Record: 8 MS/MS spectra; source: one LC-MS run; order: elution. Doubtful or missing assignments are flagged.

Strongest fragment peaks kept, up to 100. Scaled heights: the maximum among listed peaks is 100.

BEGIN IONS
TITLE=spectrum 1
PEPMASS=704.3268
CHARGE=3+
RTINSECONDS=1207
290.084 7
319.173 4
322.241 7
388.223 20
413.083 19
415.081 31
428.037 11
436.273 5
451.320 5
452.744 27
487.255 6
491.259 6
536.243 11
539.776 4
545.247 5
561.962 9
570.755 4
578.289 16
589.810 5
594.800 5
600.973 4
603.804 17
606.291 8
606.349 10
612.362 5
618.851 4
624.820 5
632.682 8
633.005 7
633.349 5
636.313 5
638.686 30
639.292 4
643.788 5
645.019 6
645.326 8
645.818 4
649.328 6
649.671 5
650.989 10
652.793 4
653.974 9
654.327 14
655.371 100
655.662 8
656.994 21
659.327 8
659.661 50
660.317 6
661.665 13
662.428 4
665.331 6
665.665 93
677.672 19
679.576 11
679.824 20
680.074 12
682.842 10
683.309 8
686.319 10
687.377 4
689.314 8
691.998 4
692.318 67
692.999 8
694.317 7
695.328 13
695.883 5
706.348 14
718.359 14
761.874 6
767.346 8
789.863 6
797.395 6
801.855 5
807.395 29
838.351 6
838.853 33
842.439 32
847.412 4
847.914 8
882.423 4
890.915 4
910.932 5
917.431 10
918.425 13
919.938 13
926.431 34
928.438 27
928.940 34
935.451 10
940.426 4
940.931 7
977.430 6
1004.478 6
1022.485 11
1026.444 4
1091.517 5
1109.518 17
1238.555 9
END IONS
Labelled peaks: 319.173 (y3), 491.259 (y5), 578.289 (y6), 649.328 (y7), 706.348 (y8), 807.395 (y9), 935.451 (y10), 1022.485 (y11), 1109.518 (y12), 1238.555 (y13), 545.247 (b7(2+)), 652.793 (b9(2+)), 767.346 (b12(2+)), 940.426 (b16(2+)), 918.425 (y10-NH3), 1004.478 (y11-H2O), 1091.517 (y12-H2O), 388.223 (b5-H3PO4(2+)), 452.744 (b6-H3PO4(2+)), 536.243 (b7-H2O(2+)), 539.776 (b8-H3PO4(2+)), 603.804 (b9-H3PO4(2+)), 643.788 (b9-H2O(2+)), 654.327 (b10-H3PO4(2+)), 694.317 (b10-H2O(2+)), 682.842 (b11-H3PO4(2+)), 718.359 (b12-H3PO4(2+)), 761.874 (b13-H3PO4(2+)), 801.855 (b13-H2O(2+)), 797.395 (b14-H3PO4(2+)), 847.914 (b15-H3PO4(2+)), 919.938 (b17-H3PO4(2+)), 940.931 (b16(2+) M+1)
Top candidate: (tmtpro)-SRTGS(ph)ESSQTGASATSGR
Match confidence: 75%
Alternatives: (tmtpro)-S(ph)RTGSESSQTGASATSGR - 20%
Positional isomers that this scan does not fully resolve.
Protein match: Eukaryotic translation initiation factor 4B (Eif4b, Q8BGD9); Species: Mus musculus

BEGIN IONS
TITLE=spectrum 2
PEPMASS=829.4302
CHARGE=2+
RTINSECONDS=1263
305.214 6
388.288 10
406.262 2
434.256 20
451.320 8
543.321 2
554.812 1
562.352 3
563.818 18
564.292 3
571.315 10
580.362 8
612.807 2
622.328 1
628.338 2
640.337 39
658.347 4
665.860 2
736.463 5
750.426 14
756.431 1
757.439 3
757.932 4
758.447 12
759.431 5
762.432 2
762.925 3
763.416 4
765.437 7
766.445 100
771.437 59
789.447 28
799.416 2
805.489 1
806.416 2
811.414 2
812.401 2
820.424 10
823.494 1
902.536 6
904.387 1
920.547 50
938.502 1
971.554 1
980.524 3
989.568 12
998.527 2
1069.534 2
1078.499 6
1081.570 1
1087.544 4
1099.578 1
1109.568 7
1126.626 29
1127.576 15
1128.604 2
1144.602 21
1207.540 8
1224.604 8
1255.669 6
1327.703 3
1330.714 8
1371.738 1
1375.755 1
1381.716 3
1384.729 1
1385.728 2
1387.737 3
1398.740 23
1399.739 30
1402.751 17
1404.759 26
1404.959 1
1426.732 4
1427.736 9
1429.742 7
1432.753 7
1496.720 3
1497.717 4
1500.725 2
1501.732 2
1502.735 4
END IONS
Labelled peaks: 451.320 (y1), 580.362 (y2), 736.463 (y3), 823.494 (y4), 920.547 (y5), 1087.544 (y6), 1224.604 (y7), 612.807 (y7(2+)), 434.256 (b1), 571.315 (b2), 1078.499 (b6), 1207.540 (b7), 562.352 (y2-H2O), 805.489 (y4-H2O), 902.536 (y5-H2O), 989.568 (y6-H3PO4), 1069.534 (y6-H2O), 1126.626 (y7-H3PO4), 563.818 (y7-H3PO4(2+)), 640.337 (b3-H3PO4), 904.387 (b5-H2O), 980.524 (b6-H3PO4), 1109.568 (b7-H3PO4), 406.262 (a1), 543.321 (a2), 820.424 (parent-H2O(2+)), 305.214 (tag ion)
Top candidate: (tmtpro)-EHS(ph)PSREK(tmtpro)
Match confidence: 98%
PTMs: a TMTpro tag on the N-terminus, phosphorylation on S3 and a TMTpro tag on K8; Elemental formula: C55[13C]14H115N16[15N]4O24P; Protein match: Pre-mRNA-splicing factor 38B (Prpf38b, Q80SY5); Species: Mus musculus; Order not shown by the fragments: none

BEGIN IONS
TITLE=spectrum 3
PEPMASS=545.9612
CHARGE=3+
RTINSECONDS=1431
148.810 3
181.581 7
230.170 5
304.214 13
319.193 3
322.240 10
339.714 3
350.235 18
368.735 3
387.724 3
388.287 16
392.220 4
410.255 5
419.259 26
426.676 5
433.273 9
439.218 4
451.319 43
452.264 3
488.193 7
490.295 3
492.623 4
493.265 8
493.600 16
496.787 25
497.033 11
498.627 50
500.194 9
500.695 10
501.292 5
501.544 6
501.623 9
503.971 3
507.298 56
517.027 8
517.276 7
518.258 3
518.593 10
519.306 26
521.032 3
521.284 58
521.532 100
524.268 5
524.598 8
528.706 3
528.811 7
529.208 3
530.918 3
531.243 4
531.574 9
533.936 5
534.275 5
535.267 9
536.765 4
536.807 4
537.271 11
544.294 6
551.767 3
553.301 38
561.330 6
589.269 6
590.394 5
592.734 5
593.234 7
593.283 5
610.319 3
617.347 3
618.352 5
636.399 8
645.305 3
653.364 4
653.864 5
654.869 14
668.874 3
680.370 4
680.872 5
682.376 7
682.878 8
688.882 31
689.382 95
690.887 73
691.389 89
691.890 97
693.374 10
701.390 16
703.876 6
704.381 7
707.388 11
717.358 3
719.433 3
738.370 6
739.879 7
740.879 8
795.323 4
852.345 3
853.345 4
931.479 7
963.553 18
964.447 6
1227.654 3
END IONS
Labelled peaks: 451.319 (y1), 304.214 (y2(2+)), 368.735 (y3(2+)), 419.259 (y4(2+)), 433.273 (b1), 490.295 (b2), 561.330 (b3), 618.352 (b4), 593.283 (b8(2+)), 590.394 (y2-NH3), 719.433 (y3-NH3), 410.255 (y4-H2O(2+)), 701.390 (b5-H3PO4), 931.479 (b7-H3PO4)
Top candidate: (tmtpro)-QGAGT(ph)TERK(tmtpro)
Match confidence: 85%
PTMs: a TMTpro tag on the N-terminus, phosphorylation on T5 and a TMTpro tag on K9; Elemental formula: C53[13C]14H117N16[15N]4O24P; Protein match: SH3 domain-containing kinase-binding protein 1 (Sh3kbp1, Q8R550); Species: Mus musculus; Order not shown by the fragments: none

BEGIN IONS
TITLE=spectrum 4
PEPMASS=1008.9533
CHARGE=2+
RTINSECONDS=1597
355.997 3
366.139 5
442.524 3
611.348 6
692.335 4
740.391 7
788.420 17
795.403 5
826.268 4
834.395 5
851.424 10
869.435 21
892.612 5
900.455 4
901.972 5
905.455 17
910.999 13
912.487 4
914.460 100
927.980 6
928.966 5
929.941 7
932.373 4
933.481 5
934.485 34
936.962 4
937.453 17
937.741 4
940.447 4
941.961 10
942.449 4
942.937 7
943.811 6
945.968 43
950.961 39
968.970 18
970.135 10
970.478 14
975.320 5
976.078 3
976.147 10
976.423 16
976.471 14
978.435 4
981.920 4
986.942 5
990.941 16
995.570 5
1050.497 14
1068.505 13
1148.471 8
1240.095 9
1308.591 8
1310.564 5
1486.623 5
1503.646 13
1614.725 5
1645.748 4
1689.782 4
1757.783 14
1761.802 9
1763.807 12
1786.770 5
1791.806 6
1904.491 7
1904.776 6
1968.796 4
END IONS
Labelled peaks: 611.348 (y2), 740.391 (y3), 869.435 (y4), 1148.471 (b7), 851.424 (y4-H2O), 692.335 (b4-H3PO4), 1050.497 (b7-H3PO4), 1308.591 (b9-H3PO4)
Top candidate: (tmtpro)-GTC(cam)S(ph)RSDEEC(cam)K(tmtpro)
Match confidence: 55%
Alternatives: (tmtpro)-GTC(cam)SRS(ph)DEEC(cam)K(tmtpro) - 20%; (tmtpro)-GT(ph)C(cam)SRSDEEC(cam)K(tmtpro) - 15%
Positional isomers that this scan does not fully resolve.
Protein match: Muscleblind-like protein 2 (Mbnl2, Q8C181); Species: Mus musculus

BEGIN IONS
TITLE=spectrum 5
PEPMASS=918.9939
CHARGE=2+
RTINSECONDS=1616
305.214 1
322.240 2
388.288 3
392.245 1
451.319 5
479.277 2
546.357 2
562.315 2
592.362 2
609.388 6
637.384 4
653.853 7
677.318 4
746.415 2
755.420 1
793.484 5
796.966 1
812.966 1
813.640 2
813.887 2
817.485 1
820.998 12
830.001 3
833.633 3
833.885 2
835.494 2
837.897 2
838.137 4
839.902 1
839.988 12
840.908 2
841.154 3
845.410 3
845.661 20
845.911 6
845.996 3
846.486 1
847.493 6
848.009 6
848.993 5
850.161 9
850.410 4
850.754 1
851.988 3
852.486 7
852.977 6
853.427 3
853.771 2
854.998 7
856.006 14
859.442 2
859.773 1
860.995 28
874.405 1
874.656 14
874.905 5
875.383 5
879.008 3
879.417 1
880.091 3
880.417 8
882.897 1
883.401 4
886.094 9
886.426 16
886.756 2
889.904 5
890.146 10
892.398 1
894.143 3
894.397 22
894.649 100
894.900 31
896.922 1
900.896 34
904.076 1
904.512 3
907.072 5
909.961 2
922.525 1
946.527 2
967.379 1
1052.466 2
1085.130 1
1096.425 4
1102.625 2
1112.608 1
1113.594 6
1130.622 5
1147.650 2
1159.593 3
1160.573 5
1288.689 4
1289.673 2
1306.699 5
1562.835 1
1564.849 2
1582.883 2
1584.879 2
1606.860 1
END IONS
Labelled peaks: 451.319 (y1), 637.384 (y3), 793.484 (y4), 922.525 (y5), 392.245 (b1), 479.277 (b2), 592.362 (b3), 904.512 (y5-H2O), 1147.650 (y7-H3PO4), 817.485 (b5-H3PO4), 946.527 (b6-H3PO4), 1102.625 (b7-H3PO4), 1288.689 (b9-H3PO4), 305.214 (tag ion)
Top candidate: (tmtpro)-SSLS(ph)RERGEK(tmtpro)
Match confidence: 90%
PTMs: a TMTpro tag on the N-terminus, phosphorylation on S4 and a TMTpro tag on K10; Elemental formula: C61[13C]14H132N19[15N]4O27P; Protein match: Eukaryotic translation initiation factor 4 gamma 1 (Eif4g1, Q6NZJ6); Species: Mus musculus; Order not shown by the fragments: S4-R5, G8-E9

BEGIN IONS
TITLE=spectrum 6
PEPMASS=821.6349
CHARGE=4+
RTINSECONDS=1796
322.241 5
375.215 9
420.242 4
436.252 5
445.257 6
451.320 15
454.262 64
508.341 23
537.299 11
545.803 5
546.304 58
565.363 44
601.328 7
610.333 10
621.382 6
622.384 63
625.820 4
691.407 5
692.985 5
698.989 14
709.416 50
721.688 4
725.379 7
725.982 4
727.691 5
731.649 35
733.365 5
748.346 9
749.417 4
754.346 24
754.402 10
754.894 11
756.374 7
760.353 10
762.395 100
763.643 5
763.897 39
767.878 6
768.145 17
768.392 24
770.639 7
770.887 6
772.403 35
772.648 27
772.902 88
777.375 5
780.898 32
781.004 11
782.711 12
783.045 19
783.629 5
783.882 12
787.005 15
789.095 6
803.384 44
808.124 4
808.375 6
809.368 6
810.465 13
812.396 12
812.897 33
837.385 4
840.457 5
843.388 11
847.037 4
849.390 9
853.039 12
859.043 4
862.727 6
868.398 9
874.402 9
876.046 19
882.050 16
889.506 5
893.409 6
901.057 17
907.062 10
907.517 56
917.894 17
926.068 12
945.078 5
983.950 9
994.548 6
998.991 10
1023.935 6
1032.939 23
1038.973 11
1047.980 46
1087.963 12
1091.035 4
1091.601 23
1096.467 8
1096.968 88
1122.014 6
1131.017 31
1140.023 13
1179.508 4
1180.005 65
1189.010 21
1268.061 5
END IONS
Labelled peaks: 451.320 (y1), 508.341 (y2), 565.363 (y3), 622.384 (y4), 709.416 (y5), 810.465 (y6), 907.517 (y7), 454.262 (y7(2+)), 994.548 (y8), 1091.601 (y9), 546.304 (y9(2+)), 610.333 (y10(2+)), 725.379 (y12(2+)), 781.004 (y19(3+)), 1268.061 (y21(2+)), 749.417 (b4), 375.215 (b4(2+)), 733.365 (b10(2+)), 917.894 (b13(2+)), 1032.939 (b15(2+)), 1096.968 (b16(2+)), 731.649 (b16(3+)), 1189.010 (b18(2+)), 859.043 (b20(3+)), 907.062 (b22(3+)), 926.068 (b23(3+)), 945.078 (b24(3+)), 691.407 (y5-H2O), 889.506 (y7-H2O), 445.257 (y7-H2O(2+)), 537.299 (y9-H2O(2+)), 601.328 (y10-H2O(2+)), 1122.014 (y19-H3PO4(2+)), 767.878 (b11-H3PO4(2+)), 983.950 (b15-H3PO4(2+)), 1023.935 (b15-H2O(2+)), 1047.980 (b16-H3PO4(2+)), 1087.963 (b16-H2O(2+)), 1140.023 (b18-H3PO4(2+)), 1180.005 (b18-H2O(2+))
Top candidate: (tmtpro)-RSSNPPARS(ph)QS(ph)SDTEQPSPTSGGGK(tmtpro)
Match confidence: 60%
Alternatives: (tmtpro)-RSS(ph)NPPARSQS(ph)SDTEQPSPTSGGGK(tmtpro) - 15%; (tmtpro)-RSSNPPARS(ph)QSS(ph)DTEQPSPTSGGGK(tmtpro) - 10%; (tmtpro)-RS(ph)SNPPARSQS(ph)SDTEQPSPTSGGGK(tmtpro) - 5%
Positional isomers that this scan does not fully resolve.
Protein match: Eukaryotic translation initiation factor 4B (Eif4b, Q8BGD9); Species: Mus musculus

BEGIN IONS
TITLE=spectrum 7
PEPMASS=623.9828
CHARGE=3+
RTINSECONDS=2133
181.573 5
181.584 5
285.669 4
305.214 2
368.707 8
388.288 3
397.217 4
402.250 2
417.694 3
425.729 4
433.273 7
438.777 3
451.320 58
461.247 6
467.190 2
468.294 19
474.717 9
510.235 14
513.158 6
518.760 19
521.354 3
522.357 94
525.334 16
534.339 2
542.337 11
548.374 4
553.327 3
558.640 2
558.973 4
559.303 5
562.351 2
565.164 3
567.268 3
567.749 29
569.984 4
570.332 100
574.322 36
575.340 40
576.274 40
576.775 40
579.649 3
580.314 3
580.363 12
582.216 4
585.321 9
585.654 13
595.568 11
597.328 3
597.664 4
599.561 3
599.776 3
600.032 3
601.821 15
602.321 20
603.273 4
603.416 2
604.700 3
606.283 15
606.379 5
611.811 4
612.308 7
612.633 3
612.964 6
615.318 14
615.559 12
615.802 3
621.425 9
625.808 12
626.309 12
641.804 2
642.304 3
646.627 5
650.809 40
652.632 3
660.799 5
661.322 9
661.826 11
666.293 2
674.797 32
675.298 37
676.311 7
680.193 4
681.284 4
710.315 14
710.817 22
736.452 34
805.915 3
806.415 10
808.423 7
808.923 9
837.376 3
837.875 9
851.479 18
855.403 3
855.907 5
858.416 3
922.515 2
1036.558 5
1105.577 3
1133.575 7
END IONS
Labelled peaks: 451.320 (y1), 522.357 (y2), 621.425 (y3), 736.452 (y4), 851.479 (y5), 922.515 (y6), 1036.558 (y8), 650.809 (y10(2+)), 433.273 (b2), 570.332 (b3), 285.669 (b3(2+)), 417.694 (b5(2+)), 474.717 (b7(2+)), 510.235 (b8(2+)), 567.749 (b9(2+)), 674.797 (b11(2+)), 710.315 (b12(2+)), 603.416 (y3-H2O), 1105.577 (y9-H3PO4), 601.821 (y10-H3PO4(2+)), 641.804 (y10-H2O(2+)), 368.707 (b5-H3PO4(2+)), 397.217 (b6-H3PO4(2+)), 425.729 (b7-H3PO4(2+)), 461.247 (b8-H3PO4(2+)), 518.760 (b9-H3PO4(2+)), 576.274 (b10-H3PO4(2+)), 625.808 (b11-H3PO4(2+)), 661.322 (b12-H3PO4(2+)), 542.337 (a3), 565.164 (internal-PS(ph)GGAD), 305.214 (tag ion), 576.775 (b10-H3PO4(2+) M+1), 602.321 (y10-H3PO4(2+) M+1), 626.309 (b11-H3PO4(2+) M+1), 642.304 (y10-H2O(2+) M+1), 661.826 (b12-H3PO4(2+) M+1), 675.298 (b11(2+) M+1), 710.817 (b12(2+) M+1)
Top candidate: (tmtpro)-GAHPS(ph)GGADDVAK(tmtpro)
Match confidence: 99%
PTMs: a TMTpro tag on the N-terminus, phosphorylation on S5 and a TMTpro tag on K13; Elemental formula: C64[13C]14H127N18[15N]4O28P; Protein match: Cytoskeleton-associated protein 4 (Ckap4, Q8BMK4); Species: Mus musculus; Order not shown by the fragments: G1-A2, P4-S5

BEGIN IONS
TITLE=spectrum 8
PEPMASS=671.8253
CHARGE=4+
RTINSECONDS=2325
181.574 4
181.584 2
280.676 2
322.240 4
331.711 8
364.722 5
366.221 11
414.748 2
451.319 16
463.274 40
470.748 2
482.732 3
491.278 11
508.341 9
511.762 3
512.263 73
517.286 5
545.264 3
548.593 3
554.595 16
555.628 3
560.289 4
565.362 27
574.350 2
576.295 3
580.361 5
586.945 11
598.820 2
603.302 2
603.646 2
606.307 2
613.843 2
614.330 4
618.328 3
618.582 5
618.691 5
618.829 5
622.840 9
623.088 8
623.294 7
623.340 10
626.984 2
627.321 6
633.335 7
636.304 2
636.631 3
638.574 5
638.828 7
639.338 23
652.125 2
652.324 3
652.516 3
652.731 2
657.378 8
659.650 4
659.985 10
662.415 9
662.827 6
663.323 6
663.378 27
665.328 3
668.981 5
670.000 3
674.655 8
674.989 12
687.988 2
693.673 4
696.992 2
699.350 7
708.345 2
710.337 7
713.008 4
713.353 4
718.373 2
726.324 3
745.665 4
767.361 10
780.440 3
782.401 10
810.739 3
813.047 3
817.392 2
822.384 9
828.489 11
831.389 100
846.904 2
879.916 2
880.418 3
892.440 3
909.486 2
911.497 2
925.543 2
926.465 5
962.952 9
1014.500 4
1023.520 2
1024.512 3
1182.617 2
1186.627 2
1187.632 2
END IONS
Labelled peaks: 451.319 (y1), 508.341 (y2), 565.362 (y3), 662.415 (y4), 331.711 (y4(2+)), 926.465 (y6), 1023.520 (y7), 512.263 (y7(2+)), 576.295 (y8(2+)), 718.373 (y11(2+)), 491.278 (b2), 710.337 (b10(2+)), 767.361 (b11(2+)), 831.389 (b12(2+)), 554.595 (b12(3+)), 879.916 (b13(2+)), 586.945 (b13(3+)), 726.324 (b17(3+)), 366.221 (y5-H3PO4(2+)), 828.489 (y6-H3PO4), 414.748 (y6-H3PO4(2+)), 925.543 (y7-H3PO4), 470.748 (b6-H3PO4(2+)), 782.401 (b12-H3PO4(2+)), 822.384 (b12-H2O(2+)), 962.952 (b15-H3PO4(2+)), 880.418 (b13(2+) M+1)
Top candidate: (tmtpro)-ADHRSS(ph)PNVANQPPS(ph)PGGK(tmtpro)
Match confidence: 85%
Alternatives: (tmtpro)-ADHRS(ph)SPNVANQPPS(ph)PGGK(tmtpro) - 15%
Positional isomers that this scan does not fully resolve.
PTMs: a TMTpro tag on the N-terminus, phosphorylation on S6, phosphorylation on S15 and a TMTpro tag on K19; Elemental formula: C95[13C]14H178N30[15N]4O40P2; Protein match: Afadin (Afdn, Q9QZQ1); Species: Mus musculus; Order not shown by the fragments: A1-D2, H3-N8, V9-A10, P14-S15

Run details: Sample organism: Mus musculus. Sample details: material: bone marrow-derived macrophages. For digestion, trypsin was used. MS instrument: Orbitrap Eclipse | fragmentation: CID.